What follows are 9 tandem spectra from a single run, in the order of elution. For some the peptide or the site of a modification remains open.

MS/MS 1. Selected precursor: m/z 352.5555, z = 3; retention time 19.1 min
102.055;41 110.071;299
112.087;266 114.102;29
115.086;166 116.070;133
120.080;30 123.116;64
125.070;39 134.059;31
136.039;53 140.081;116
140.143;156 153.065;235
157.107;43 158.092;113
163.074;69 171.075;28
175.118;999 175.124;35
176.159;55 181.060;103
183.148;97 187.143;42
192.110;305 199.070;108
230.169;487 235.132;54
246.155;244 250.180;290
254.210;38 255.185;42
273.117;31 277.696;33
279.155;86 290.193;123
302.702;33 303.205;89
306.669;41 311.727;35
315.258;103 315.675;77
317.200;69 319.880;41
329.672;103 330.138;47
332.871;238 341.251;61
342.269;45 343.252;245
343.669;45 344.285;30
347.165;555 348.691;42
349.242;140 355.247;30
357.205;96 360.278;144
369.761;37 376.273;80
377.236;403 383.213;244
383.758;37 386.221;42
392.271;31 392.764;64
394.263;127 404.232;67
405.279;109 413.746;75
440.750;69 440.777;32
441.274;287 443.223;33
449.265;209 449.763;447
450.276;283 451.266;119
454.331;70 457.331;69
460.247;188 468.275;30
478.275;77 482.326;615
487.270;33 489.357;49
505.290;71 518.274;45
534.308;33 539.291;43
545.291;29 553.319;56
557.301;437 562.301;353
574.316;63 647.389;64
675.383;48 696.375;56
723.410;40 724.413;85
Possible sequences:
- [TMT6plex]-IRPLGDR (0.95)
Mods: a TMT 6/10/11-plex tag on the N-terminus
Precursor mass error: -0.3 ppm
Explained intensity: 41%
Measured neutral mass: 1054.645 Da
What each peak is: 112.087 imm(R-NH3), 157.107 y1-H2O, 158.092 y1-NH3, 175.118 y1, 230.169 intact tag, 250.180 b2++, 273.117 y2-NH3, 279.155 y5++, 290.193 b3-NH3++, 315.258 a1, 330.138 y3-NH3, 343.252 b1, 347.165 y3, 348.691 y6-NH3++, 355.247 b4++, 357.205 y6++, 383.758 b5++, 441.274 b6++, 443.223 y4-NH3, 460.247 y4, 482.326 b2-NH3, 539.291 y5-H2O, 557.301 y5, 696.375 y6-NH3

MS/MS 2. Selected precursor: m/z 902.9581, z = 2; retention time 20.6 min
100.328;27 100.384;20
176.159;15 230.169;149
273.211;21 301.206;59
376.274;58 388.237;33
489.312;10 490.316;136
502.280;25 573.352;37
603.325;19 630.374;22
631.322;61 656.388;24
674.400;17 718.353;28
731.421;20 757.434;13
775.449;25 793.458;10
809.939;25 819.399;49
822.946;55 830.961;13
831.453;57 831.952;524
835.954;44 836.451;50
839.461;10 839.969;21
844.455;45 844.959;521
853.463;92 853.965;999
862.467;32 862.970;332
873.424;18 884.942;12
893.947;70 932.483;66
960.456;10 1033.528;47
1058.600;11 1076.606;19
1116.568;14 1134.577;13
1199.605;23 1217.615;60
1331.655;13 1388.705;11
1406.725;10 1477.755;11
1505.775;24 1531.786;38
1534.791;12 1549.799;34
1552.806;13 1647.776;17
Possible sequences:
- [TMT6plex]-ASNESTITTT[Phospho]NK[TMT6plex] (0.98)
Mods: a TMT 6/10/11-plex tag on the N-terminus, phosphorylation on T10 and a TMT 6/10/11-plex tag on K12
Precursor mass error: -0.3 ppm
Explained intensity: 48%
Measured neutral mass: 1803.902 Da
What each peak is: 230.169 intact tag, 273.211 a1, 301.206 b1, 376.274 y1, 388.237 b2, 490.316 y2, 502.280 b3, 573.352 y3-H3PO4, 603.325 y9-H3PO4++, 631.322 b4, 674.400 y4-H3PO4, 718.353 b5, 775.449 y5-H3PO4, 819.399 b6, 853.965 precursor-H3PO4++, 873.424 y5, 893.947 precursor-H2O++, 932.483 b7, 1033.528 b8, 1076.606 y8-H3PO4, 1116.568 b9-H2O, 1134.577 b9, 1217.615 b10-H3PO4, 1331.655 b11-H3PO4, 1406.725 y11-H3PO4

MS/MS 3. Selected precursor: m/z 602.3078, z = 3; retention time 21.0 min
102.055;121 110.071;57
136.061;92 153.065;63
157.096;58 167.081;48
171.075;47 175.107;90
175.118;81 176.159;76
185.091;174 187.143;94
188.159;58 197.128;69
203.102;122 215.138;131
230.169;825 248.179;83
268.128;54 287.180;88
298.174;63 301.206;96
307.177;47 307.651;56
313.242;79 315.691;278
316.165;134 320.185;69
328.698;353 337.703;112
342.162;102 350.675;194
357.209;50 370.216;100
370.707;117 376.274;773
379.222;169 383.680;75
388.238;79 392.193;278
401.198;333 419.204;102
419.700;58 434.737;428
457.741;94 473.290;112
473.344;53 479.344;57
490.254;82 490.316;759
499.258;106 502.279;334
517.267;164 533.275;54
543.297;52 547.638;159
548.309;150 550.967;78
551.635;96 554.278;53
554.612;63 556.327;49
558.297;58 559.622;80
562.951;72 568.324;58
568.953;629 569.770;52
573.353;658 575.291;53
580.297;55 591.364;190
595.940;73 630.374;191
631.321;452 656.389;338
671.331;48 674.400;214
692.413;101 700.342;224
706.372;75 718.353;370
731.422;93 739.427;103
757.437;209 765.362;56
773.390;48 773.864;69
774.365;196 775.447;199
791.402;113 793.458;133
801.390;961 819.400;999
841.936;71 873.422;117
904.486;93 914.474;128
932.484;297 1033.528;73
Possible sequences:
- [TMT6plex]-ASNESTITTT[Phospho]NK[TMT6plex] (0.85)
- [TMT6plex]-ASNESTITT[Phospho]TNK[TMT6plex] (0.10)
The peaks do not settle the modification site.
Mods: a TMT 6/10/11-plex tag on the N-terminus, phosphorylation on T10 and a TMT 6/10/11-plex tag on K12
Precursor mass error: -0.3 ppm
Explained intensity: 52%
Measured neutral mass: 1803.902 Da
What each peak is for the leading candidate: 102.055 imm(E), 175.107 int(TT-CO), 185.091 int(TT-H2O), 187.143 int(TI-CO), 197.128 int(TI-H2O), 203.102 int(TT), 215.138 int(TI), 230.169 intact tag, 287.180 y3-H3PO4++, 301.206 b1, 337.703 y4-H3PO4++, 376.274 y1, 388.238 b2, 473.290 y2-NH3, 490.316 y2, 502.279 b3, 573.353 y3-H3PO4, 631.321 b4, 671.331 y3, 674.400 y4-H3PO4, 700.342 b5-H2O, 718.353 b5, 775.447 y5-H3PO4, 791.402 a6, 801.390 b6-H2O, 819.400 b6, 873.422 y5, 904.486 a7, 914.474 b7-H2O, 932.484 b7, 1033.528 b8

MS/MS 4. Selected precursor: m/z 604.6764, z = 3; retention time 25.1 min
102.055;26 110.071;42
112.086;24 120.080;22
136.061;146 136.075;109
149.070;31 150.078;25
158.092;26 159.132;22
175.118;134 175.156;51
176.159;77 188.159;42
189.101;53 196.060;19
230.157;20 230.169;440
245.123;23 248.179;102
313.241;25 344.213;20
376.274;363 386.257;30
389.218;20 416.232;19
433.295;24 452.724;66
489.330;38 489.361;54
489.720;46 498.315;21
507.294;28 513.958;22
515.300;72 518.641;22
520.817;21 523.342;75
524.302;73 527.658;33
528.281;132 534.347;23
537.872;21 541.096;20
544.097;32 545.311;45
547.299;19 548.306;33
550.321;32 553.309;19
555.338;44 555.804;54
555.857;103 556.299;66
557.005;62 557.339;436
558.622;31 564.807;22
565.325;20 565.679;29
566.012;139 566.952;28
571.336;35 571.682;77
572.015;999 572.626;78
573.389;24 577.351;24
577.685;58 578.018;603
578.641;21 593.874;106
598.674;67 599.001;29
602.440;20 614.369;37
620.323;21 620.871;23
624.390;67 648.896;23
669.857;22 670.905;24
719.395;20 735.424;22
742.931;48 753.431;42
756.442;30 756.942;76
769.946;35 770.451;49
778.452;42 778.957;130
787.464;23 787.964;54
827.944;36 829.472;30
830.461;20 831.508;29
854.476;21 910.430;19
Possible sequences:
- [TMT6plex]-NT[Phospho]TK[TMT6plex]GAQVVISR (0.30)
- [TMT6plex]-NTT[Phospho]K[TMT6plex]GAQVVISR (0.20)
- none of these (0.50)
The peaks do not settle the modification site.
Measured neutral mass: 1811.007 Da
What each peak is for the leading candidate: 112.086 imm(R-NH3), 158.092 y1-NH3, 175.118 y1, 230.169 intact tag, 245.123 y2-NH3, 344.213 b1, 547.299 b6-H2O++, 556.299 b6++, 571.336 b7-H3PO4++, 572.015 precursor-H3PO4+++, 593.874 y9++, 598.674 precursor-H2O+++, 599.001 precursor-NH3+++, 620.323 b7++, 620.871 b8-H3PO4++, 669.857 b8++, 719.395 b9++, 770.451 b11-H3PO4++, 829.472 y8

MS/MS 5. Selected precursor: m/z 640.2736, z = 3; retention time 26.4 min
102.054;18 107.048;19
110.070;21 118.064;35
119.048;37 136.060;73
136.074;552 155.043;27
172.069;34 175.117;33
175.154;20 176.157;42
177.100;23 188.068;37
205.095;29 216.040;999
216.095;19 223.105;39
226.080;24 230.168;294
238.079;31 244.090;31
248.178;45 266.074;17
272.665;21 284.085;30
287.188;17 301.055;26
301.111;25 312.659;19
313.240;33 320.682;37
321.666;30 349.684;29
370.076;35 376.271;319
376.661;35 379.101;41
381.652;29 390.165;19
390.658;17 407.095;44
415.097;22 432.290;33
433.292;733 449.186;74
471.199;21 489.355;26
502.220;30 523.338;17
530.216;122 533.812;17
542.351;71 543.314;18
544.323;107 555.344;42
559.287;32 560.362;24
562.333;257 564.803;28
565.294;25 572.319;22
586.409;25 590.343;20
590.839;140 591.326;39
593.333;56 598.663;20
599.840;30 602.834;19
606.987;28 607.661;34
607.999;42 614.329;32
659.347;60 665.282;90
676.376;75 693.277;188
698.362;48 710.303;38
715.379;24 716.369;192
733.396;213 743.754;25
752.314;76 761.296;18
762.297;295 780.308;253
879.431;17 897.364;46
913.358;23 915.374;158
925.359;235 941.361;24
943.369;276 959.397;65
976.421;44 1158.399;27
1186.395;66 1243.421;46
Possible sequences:
- [TMT6plex]-GY[Phospho]YSYY[Phospho]GNEGK[TMT6plex] (0.99)
Mods: a TMT 6/10/11-plex tag on the N-terminus, phosphorylation on Y2, phosphorylation on Y6 and a TMT 6/10/11-plex tag on K11
Precursor mass error: -0.2 ppm
Explained intensity: 75%
Measured neutral mass: 1917.799 Da
What each peak is: 102.054 imm(E), 136.074 imm(Y), 172.069 int(GN), 216.040 imm(Y(ph)), 216.095 int(NE-CO), 226.080 int(NE-H2O), 230.168 intact tag, 244.090 int(NE), 272.665 y3-H2O++, 287.188 b1, 301.055 int(Y[Phospho]G), 301.111 int(GNE), 376.271 y1, 379.101 int(Y[Phospho]Y-CO), 407.095 int(Y[Phospho]Y), 415.097 int(Y[Phospho]GN), 433.292 y2, 502.220 a2, 530.216 b2, 544.323 y3-H2O, 562.333 y3, 659.347 y4-NH3, 665.282 a3, 676.376 y4, 693.277 b3, 715.379 y5-H2O, 716.369 y5-NH3, 733.396 y5, 752.314 a4, 762.297 b4-H2O, 780.308 b4, 915.374 a5, 925.359 b5-H2O, 943.369 b5, 959.397 y6-NH3, 976.421 y6, 1158.399 a6, 1186.395 b6, 1243.421 b7

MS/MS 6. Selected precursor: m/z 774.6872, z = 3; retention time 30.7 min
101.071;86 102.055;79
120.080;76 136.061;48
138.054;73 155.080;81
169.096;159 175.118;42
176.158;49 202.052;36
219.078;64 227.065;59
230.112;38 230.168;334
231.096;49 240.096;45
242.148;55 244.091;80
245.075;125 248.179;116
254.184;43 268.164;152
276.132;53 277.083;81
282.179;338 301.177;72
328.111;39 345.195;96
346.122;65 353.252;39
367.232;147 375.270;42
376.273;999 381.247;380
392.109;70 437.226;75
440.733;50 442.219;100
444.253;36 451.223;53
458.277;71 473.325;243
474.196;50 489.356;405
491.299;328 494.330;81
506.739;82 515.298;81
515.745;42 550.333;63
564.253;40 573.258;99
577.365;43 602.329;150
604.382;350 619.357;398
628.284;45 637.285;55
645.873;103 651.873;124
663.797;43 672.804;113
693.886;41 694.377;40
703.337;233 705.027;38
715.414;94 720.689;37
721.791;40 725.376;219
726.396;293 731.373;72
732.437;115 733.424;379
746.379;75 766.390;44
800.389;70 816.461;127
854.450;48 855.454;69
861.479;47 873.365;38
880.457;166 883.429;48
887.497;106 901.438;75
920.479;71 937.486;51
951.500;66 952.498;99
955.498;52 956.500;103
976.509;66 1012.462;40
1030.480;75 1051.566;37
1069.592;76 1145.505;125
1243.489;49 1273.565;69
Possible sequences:
- [TMT6plex]-DIGSES[Phospho]TEDQAM[Oxidation]EDIK[TMT6plex] (0.80)
- [TMT6plex]-DIGSEST[Phospho]EDQAM[Oxidation]EDIK[TMT6plex] (0.15)
The peaks do not settle the modification site.
Measured neutral mass: 2321.040 Da
What each peak is for the leading candidate: 101.071 imm(Q), 102.055 imm(E), 230.168 intact tag, 328.111 int(TED-H2O), 345.195 b1, 346.122 int(TED), 376.273 y1, 392.109 int(M[Oxidation]ED), 440.733 y5++, 458.277 b2, 489.356 y2, 515.298 b3, 602.329 b4, 604.382 y3, 715.414 y4-H2O, 731.373 b5, 733.424 y4, 800.389 b6-H3PO4, 816.461 y5-CH4SO, 880.457 y5, 887.497 y6-CH4SO, 901.438 b7-H3PO4, 951.500 y6, 1030.480 b8-H3PO4, 1145.505 b9-H3PO4, 1243.489 b9, 1273.565 b10-H3PO4

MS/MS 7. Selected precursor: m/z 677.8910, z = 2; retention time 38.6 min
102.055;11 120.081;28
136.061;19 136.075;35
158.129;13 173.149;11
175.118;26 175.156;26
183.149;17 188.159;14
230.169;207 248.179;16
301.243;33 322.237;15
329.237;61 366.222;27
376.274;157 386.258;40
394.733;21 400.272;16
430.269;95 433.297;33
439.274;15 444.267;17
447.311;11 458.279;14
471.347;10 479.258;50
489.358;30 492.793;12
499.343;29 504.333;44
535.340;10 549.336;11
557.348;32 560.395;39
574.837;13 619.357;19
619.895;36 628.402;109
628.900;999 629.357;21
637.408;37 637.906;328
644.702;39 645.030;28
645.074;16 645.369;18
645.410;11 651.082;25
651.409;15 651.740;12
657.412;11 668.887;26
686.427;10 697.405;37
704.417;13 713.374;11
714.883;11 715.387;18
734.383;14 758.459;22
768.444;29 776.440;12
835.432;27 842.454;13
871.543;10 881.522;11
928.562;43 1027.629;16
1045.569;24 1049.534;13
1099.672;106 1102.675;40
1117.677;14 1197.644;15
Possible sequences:
- [TMT6plex]-VGLES[Phospho]AIK[TMT6plex] (0.85)
- none of these (0.15)
Mods: a TMT 6/10/11-plex tag on the N-terminus, phosphorylation on S5 and a TMT 6/10/11-plex tag on K8
Precursor mass error: -0.0 ppm
Explained intensity: 51%
Measured neutral mass: 1353.767 Da
What each peak is: 102.055 imm(E), 230.169 intact tag, 301.243 a1, 329.237 b1, 376.274 y1, 386.258 b2, 471.347 a3, 489.358 y2, 499.343 b3, 560.395 y3, 628.900 precursor-H3PO4++, 668.887 precursor-H2O++, 697.405 b5-H3PO4, 758.459 y5-H3PO4, 768.444 b6-H3PO4, 871.543 y6-H3PO4, 881.522 b7-H3PO4, 928.562 y7-H3PO4

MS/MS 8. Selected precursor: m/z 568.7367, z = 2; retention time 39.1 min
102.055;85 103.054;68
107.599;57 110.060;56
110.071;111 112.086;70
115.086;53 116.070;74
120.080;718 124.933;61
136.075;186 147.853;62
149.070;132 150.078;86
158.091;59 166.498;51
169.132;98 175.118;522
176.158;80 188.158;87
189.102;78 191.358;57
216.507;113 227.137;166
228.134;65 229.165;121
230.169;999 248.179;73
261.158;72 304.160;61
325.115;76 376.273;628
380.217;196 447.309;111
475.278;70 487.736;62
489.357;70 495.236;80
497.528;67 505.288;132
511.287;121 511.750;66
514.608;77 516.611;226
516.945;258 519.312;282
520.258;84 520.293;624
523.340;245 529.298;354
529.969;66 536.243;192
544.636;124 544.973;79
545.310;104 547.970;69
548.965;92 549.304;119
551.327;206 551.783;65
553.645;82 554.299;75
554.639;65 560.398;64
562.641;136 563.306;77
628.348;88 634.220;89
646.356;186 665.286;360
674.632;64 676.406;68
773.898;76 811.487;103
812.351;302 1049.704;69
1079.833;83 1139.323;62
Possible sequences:
- [Acetyl]-ALFES[Phospho]YER (0.85)
- none of these (0.15)
Mods: acetylation on the N-terminus and phosphorylation on S5
Precursor mass error: +0.1 ppm
Explained intensity: 24%
Measured neutral mass: 1135.459 Da
What each peak is: 102.055 imm(E), 112.086 imm(R-NH3), 120.080 imm(F), 136.075 imm(Y), 158.091 y1-NH3, 175.118 y1, 227.137 b2, 304.160 y2, 536.243 y4-H3PO4, 634.220 y4, 665.286 y5-H3PO4, 812.351 y6-H3PO4

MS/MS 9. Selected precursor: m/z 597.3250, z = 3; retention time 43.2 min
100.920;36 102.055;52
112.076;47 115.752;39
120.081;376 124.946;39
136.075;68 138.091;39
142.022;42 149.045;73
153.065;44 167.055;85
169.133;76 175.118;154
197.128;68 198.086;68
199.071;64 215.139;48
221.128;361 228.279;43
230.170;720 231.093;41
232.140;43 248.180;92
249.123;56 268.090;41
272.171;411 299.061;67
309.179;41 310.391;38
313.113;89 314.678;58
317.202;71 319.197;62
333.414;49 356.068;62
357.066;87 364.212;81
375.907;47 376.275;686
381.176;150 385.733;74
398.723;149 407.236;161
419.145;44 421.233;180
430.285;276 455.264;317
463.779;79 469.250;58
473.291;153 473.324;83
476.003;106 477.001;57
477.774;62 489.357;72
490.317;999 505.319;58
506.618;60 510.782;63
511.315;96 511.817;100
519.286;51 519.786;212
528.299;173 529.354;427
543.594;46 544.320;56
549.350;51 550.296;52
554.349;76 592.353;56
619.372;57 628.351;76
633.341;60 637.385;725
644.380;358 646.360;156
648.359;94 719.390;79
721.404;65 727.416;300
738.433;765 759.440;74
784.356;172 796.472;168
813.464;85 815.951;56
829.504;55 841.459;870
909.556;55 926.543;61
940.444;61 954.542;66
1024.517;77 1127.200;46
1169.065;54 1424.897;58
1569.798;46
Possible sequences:
- [TMT6plex]-SLVDT[Phospho]NITFNK[TMT6plex] (0.90)
Mods: a TMT 6/10/11-plex tag on the N-terminus, phosphorylation on T5 and a TMT 6/10/11-plex tag on K11
Precursor mass error: +5.8 ppm
Explained intensity: 54%
Measured neutral mass: 1788.953 Da
What each peak is: 120.081 imm(F), 197.128 int(IT-H2O), 215.139 int(IT), 221.128 int(TF-CO), 230.170 intact tag, 249.123 int(TF), 317.202 b1, 319.197 y3++, 376.275 y1, 430.285 b2, 473.291 y2-NH3, 490.317 y2, 529.354 b3, 619.372 y3-H2O, 637.385 y3, 644.380 b4, 721.404 y4-NH3, 727.416 b5-H3PO4, 738.433 y4, 841.459 b6-H3PO4, 954.542 b7-H3PO4

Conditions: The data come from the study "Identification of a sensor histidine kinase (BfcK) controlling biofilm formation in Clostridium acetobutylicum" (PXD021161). The analysed material came from Clostridium acetobutylicum. Phosphoproteomic comparison of Clostridium acetobutylicum strains, including a histidine kinase (bfcK) disruptant that loses biofilm formation, grown in P2 medium. Cells were sampled at 12 h (exponential) and 36 h (solventogenesis) and analysed by TMT-labelled proteomics and phosphoproteomics. Digestion was done with trypsin. Spectra were recorded on Q Exactive using HCD fragmentation.